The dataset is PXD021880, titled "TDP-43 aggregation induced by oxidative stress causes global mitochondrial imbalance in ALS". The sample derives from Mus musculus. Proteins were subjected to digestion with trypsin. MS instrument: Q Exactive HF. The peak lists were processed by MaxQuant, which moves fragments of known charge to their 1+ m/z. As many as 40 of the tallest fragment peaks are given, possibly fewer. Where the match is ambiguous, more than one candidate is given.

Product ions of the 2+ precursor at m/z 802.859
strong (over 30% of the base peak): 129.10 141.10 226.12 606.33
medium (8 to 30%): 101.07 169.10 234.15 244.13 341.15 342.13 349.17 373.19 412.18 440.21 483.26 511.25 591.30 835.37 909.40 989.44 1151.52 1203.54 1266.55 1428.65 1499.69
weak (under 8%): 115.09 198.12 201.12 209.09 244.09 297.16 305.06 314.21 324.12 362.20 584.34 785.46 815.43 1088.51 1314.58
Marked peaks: -
Shortlist: not identified